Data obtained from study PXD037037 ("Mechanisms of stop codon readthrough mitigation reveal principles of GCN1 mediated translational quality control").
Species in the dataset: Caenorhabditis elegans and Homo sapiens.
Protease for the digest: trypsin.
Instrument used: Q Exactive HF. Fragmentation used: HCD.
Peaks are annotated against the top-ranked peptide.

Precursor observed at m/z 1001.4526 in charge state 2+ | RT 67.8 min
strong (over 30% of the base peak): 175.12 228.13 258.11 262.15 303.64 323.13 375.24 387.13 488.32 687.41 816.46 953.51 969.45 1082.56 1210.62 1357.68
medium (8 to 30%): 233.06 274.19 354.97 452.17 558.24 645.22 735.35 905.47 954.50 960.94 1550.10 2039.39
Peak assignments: 175.12 y1; 258.11 int(QE); 262.15 y2; 323.13 b3-CH4SO; 375.24 y3; 387.13 b3; 488.32 y4; 645.22 b5; 687.41 y6; 735.35 y12-NH3++; 816.46 y7; 953.51 y8; 969.45 parent-CH4SO++; 1082.56 y9; 1210.62 y10; 1357.68 y11
ID: [-17.0265]-QM[+15.9949]QEEFQEHEAQLLSR
Match confidence: 99%
Mods: cyclisation to pyroglutamate on the N-terminus and oxidation on M2
Precursor mass error: +0.4 ppm
Intensity explained: 70%
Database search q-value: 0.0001
Source protein: Mitochondrial ubiquitin ligase activator of NFKB 1 (MUL1, Q969V5)
Residues: 274-289
Measured neutral mass: 2000.891 Da